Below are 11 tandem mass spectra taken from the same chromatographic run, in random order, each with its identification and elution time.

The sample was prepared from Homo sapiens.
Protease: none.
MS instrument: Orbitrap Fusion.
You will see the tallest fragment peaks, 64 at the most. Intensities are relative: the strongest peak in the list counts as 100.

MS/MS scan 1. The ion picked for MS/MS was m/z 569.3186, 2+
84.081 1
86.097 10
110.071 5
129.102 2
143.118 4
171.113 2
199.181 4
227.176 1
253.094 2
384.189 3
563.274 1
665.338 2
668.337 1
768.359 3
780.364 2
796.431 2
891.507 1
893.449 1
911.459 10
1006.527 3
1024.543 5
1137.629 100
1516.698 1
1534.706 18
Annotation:
- 384.189: y3
- 668.337: y6
- 796.431: y7
- 911.459: y8
- 1024.543: y9
- 227.176: b2
- 891.507: b8
- 1006.527: b9
- 893.449: y8-H2O
- 199.181: a2
- 1137.629: precursor
- 84.081: immonium K-NH3
- 86.097: immonium L/I
- 110.071: immonium H
Proposed peptides:
* IIDKNGIHDL - firm, 99%
Retention time: 41.1 min

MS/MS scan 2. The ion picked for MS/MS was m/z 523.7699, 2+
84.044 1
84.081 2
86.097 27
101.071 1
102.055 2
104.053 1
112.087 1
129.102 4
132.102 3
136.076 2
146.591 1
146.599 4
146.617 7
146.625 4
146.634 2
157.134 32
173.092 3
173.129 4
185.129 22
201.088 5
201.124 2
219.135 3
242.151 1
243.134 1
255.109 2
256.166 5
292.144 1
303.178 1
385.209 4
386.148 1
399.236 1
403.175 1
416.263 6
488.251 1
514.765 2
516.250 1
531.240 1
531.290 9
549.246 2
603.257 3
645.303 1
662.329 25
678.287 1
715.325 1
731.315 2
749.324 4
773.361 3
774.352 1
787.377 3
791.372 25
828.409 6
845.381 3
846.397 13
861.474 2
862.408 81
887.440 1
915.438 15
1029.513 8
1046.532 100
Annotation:
- 132.102: y1
- 416.263: y3
- 531.290: y4
- 662.329: y5
- 791.372: y6
- 862.408: y7
- 488.251: y8 2+
- 185.129: b2
- 256.166: b3
- 385.209: b4
- 516.250: b5
- 787.377: b7
- 915.438: b8
- 242.151: y2-H2O
- 243.134: y2-NH3
- 399.236: y3-NH3
- 645.303: y5-NH3
- 773.361: y6-H2O
- 774.352: y6-NH3
- 845.381: y7-NH3
- 157.134: a2
- 887.440: a8
- 514.765: precursor-H2O 2+
- 1046.532: precursor
- 173.092: internal AE-CO
- 201.088: internal AE
- 403.175: internal MDR
- 531.240: internal MDRQ
- 84.044: immonium E-H2O
- 86.097: immonium L/I
- 101.071: immonium Q
- 102.055: immonium E
- 104.053: immonium M
- 112.087: immonium R-NH3
Proposed peptides:
* ALAEMDRQL - firm, 99%
Retention time: 49.7 min

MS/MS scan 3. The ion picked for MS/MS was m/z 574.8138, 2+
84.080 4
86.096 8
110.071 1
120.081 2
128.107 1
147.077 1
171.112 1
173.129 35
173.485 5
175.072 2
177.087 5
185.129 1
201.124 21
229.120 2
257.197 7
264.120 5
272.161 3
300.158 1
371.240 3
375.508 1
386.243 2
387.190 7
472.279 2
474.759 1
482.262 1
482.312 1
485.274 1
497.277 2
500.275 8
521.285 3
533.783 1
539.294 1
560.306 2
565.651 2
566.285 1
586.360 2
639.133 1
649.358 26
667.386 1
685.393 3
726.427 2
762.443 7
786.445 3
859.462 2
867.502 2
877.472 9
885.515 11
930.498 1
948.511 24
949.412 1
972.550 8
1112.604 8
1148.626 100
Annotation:
- 177.087: y2
- 264.120: y3
- 649.358: y7
- 762.443: y8
- 877.472: y9
- 948.511: y10
- 474.759: y10 2+
- 201.124: b2
- 272.161: b3
- 387.190: b4
- 500.275: b5
- 685.393: b7
- 786.445: b8
- 885.515: b9
- 972.550: b10
- 859.462: y9-H2O
- 930.498: y10-H2O
- 482.262: b5-H2O
- 539.294: b6-H2O
- 667.386: b7-H2O
- 867.502: b9-H2O
- 521.285: b11-H2O 2+
- 173.129: a2
- 472.279: a5
- 1148.626: precursor
- 147.077: internal SS-CO
- 175.072: internal SS
- 185.129: internal LA
- 229.120: internal DI
- 300.158: internal LAD
- 386.243: internal GKTV
- 84.080: immonium K-NH3
- 86.096: immonium L/I
Proposed peptides:
* SLADIGKTVSSA - firm, 99%
Retention time: 57.5 min

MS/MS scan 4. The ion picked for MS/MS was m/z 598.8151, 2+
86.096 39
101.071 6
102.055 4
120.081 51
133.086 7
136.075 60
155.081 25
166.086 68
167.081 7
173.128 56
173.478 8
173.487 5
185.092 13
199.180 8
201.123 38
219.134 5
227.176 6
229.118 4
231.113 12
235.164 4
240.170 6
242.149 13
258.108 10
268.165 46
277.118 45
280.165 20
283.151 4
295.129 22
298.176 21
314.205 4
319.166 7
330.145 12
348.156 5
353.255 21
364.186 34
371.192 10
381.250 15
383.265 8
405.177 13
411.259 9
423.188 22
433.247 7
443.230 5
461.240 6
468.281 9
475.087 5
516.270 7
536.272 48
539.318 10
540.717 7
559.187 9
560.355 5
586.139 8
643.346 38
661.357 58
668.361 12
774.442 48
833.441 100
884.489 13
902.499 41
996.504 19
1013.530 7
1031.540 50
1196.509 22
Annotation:
- 166.086: y1
- 295.129: y2
- 423.188: y3
- 536.272: y4
- 833.441: y7
- 996.504: y8
- 201.123: b2
- 364.186: b3
- 461.240: b4
- 661.357: b6
- 774.442: b7
- 902.499: b8
- 1031.540: b9
- 277.118: y2-H2O
- 405.177: y3-H2O
- 443.230: b4-H2O
- 643.346: b6-H2O
- 884.489: b8-H2O
- 1013.530: b9-H2O
- 173.128: a2
- 433.247: a4
- 167.081: internal PS-H2O
- 185.092: internal PS
- 199.180: internal II-CO
- 227.176: internal II
- 242.149: internal IQ
- 258.108: internal QE
- 280.165: internal PSI-H2O
- 298.176: internal PSI
- 314.205: internal SII
- 330.145: internal YPS-H2O
- 348.156: internal YPS
- 371.192: internal IQE
- 411.259: internal PSII
- 539.318: internal PSIIQ
- 668.361: internal PSIIQE
- 86.096: immonium L/I
- 101.071: immonium Q
- 102.055: immonium E
- 120.081: immonium F
- 136.075: immonium Y
Proposed peptides:
* SLYPSIIQEF - firm, 99%
Retention time: 104.6 min

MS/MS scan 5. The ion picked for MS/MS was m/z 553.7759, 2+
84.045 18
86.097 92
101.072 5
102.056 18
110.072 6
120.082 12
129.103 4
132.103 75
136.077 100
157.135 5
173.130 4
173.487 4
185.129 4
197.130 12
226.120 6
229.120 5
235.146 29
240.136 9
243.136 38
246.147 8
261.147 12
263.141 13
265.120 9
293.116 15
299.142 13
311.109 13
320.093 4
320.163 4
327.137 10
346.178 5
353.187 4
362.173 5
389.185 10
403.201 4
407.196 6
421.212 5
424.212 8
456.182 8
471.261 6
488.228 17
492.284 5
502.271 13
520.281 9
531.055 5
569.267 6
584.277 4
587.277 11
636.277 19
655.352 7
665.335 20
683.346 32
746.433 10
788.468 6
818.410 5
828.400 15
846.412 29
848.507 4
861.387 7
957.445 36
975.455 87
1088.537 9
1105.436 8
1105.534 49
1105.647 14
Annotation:
- 132.103: y1
- 261.147: y2
- 424.212: y3
- 587.277: y4
- 263.141: b2
- 320.163: b3
- 407.196: b4
- 520.281: b5
- 683.346: b6
- 846.412: b7
- 975.455: b8
- 243.136: y2-H2O
- 569.267: y4-H2O
- 389.185: b4-H2O
- 502.271: b5-H2O
- 665.335: b6-H2O
- 828.400: b7-H2O
- 957.445: b8-H2O
- 235.146: a2
- 492.284: a5
- 655.352: a6
- 265.120: internal YE-CO
- 293.116: internal YE
- 299.142: internal YY-CO
- 327.137: internal YY
- 421.212: internal GSIY
- 456.182: internal YYE
- 84.045: immonium E-H2O
- 86.097: immonium L/I
- 102.056: immonium E
- 136.077: immonium Y
Proposed peptides:
* YVGSIYYEL - firm, 99%
Retention time: 88.8 min

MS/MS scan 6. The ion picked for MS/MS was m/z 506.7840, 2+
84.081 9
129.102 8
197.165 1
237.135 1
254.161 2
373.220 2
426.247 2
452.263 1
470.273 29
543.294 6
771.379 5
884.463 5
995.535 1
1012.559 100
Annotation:
- 373.220: y3
- 470.273: y4
- 771.379: y6
- 884.463: y7
- 543.294: b4
- 452.263: y4-H2O
- 1012.559: precursor
- 84.081: immonium K-NH3
Proposed peptides:
* KLWDPRTP - firm, 99%
Retention time: 45.3 min

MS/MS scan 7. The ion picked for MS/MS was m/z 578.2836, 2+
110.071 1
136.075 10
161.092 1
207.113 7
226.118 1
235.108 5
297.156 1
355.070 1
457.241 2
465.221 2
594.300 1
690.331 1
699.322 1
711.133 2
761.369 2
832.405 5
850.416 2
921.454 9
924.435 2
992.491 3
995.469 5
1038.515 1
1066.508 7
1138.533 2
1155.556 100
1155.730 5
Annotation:
- 161.092: y2
- 457.241: y5
- 594.300: y6
- 850.416: y8
- 921.454: y9
- 992.491: y10
- 235.108: b2
- 699.322: b6
- 924.435: b8
- 995.469: b9
- 1066.508: b10
- 207.113: a2
- 1038.515: a10
- 1155.556: precursor
- 297.156: internal PQA
- 465.221: internal AQQH
- 110.071: immonium H
- 136.075: immonium Y
Proposed peptides:
* YAAQQHPQAAA - firm, 99%
Retention time: 21.7 min

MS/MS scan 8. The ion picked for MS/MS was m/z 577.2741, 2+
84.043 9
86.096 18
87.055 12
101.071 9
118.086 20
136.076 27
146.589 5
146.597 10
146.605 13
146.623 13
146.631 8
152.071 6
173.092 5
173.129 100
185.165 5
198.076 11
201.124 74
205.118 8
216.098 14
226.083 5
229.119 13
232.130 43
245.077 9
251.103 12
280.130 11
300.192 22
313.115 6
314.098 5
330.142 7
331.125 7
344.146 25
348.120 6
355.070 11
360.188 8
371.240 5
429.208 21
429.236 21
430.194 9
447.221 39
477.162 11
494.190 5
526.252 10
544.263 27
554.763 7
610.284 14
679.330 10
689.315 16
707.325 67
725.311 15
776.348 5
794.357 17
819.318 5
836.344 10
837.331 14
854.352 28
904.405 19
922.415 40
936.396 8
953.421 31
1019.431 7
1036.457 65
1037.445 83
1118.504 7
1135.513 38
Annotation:
- 118.086: y1
- 232.130: y2
- 360.188: y3
- 447.221: y4
- 610.284: y5
- 725.311: y6
- 854.352: y7
- 953.421: y8
- 201.124: b2
- 300.192: b3
- 429.236: b4
- 544.263: b5
- 707.325: b6
- 794.357: b7
- 922.415: b8
- 1036.457: b9
- 429.208: y4-H2O
- 430.194: y4-NH3
- 836.344: y7-H2O
- 837.331: y7-NH3
- 936.396: y8-NH3
- 526.252: b5-H2O
- 689.315: b6-H2O
- 776.348: b7-H2O
- 904.405: b8-H2O
- 1019.431: b9-NH3
- 173.129: a2
- 679.330: a6
- 216.098: internal SQ
- 229.119: internal VE
- 245.077: internal ED
- 251.103: internal YS
- 330.142: internal SQN
- 344.146: internal VED
- 494.190: internal DYSQ
- 86.096: immonium L/I
- 87.055: immonium N
- 101.071: immonium Q
- 136.076: immonium Y
Proposed peptides:
* SLVEDYSQNV - firm, 99%
Retention time: 64.2 min

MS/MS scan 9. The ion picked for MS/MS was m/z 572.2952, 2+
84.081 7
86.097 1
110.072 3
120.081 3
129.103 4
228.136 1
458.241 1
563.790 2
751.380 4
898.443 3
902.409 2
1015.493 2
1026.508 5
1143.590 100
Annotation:
- 902.409: y7
- 1015.493: y8
- 751.380: b6
- 898.443: b7
- 1026.508: b8
- 228.136: y2-H2O
- 563.790: precursor-NH3 2+
- 1143.590: precursor
- 84.081: immonium K-NH3
- 86.097: immonium L/I
- 110.072: immonium H
- 120.081: immonium F
Proposed peptides:
* KLEQDHFQV - firm, 99%
Retention time: 39.9 min

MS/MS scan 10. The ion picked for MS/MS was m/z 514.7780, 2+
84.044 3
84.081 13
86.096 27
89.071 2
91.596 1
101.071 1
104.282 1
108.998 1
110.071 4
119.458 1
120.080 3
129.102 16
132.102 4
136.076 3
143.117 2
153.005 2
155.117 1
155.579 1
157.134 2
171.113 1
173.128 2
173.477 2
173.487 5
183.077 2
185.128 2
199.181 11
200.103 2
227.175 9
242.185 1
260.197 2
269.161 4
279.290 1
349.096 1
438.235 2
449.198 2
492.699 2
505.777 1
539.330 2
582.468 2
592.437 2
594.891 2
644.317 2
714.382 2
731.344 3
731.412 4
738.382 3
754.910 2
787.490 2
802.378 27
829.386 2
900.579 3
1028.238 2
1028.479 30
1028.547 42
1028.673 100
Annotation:
- 132.102: y1
- 269.161: y2
- 644.317: y5
- 731.344: y6
- 802.378: y7
- 227.175: b2
- 738.382: y7-CH4SO
- 199.181: a2
- 505.777: precursor-H2O 2+
- 1028.547: precursor
- 84.044: immonium E-H2O
- 86.096: immonium L/I
- 110.071: immonium H
Proposed peptides:
* LLASEM(ox)VHL - firm, 99%
Retention time: 58.1 min

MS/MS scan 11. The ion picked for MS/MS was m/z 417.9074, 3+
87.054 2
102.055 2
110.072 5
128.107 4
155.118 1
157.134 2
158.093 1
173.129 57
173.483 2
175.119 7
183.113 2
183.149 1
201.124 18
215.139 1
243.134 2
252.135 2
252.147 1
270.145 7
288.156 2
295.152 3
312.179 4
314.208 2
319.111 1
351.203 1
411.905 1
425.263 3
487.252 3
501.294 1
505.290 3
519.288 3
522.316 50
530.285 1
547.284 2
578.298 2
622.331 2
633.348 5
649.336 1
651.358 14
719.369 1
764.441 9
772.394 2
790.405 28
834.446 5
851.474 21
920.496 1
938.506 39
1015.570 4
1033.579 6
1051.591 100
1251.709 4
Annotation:
- 175.119: y1
- 312.179: y2
- 425.263: y3
- 522.316: y4
- 651.358: y5
- 764.441: y6
- 851.474: y7
- 938.506: y8
- 1051.591: y9
- 351.203: y9 3+
- 201.124: b2
- 314.208: b3
- 158.093: y1-NH3
- 295.152: y2-NH3
- 505.290: y4-NH3
- 633.348: y5-H2O
- 834.446: y7-NH3
- 920.496: y8-H2O
- 1033.579: y9-H2O
- 183.113: b2-H2O
- 173.129: a2
- 411.905: precursor-H2O 3+
- 1251.709: precursor
- 215.139: internal LE-CO
- 243.134: internal LE
- 270.145: internal LSS-H2O
- 288.156: internal LSS
- 102.055: immonium E
- 110.072: immonium H
Proposed peptides:
* SILSSLEPLHR - firm, 99%
Retention time: 67.3 min